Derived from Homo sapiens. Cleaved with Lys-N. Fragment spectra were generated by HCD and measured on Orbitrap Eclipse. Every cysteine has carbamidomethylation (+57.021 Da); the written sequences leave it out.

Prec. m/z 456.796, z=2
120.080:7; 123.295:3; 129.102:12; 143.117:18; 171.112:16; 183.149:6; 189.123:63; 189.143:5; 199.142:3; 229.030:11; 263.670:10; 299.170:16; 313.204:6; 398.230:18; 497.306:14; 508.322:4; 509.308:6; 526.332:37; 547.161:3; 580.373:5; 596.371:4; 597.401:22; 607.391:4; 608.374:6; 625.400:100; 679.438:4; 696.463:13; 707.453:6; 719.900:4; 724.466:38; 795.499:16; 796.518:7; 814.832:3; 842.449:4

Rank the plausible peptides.
KVGLQVVAV, firm

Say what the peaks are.
171.112 (y2-H2O) | 189.123 (y2) | 199.142 (int(VV)) | 263.670 (b5++) | 299.170 (int(GLQ)) | 313.204 (b6++) | 508.322 (b5-H2O) | 509.308 (b5-NH3) | 526.332 (b5) | 597.401 (a6) | 607.391 (b6-H2O) | 608.374 (b6-NH3) | 625.400 (b6) | 724.466 (b7) | 795.499 (b8)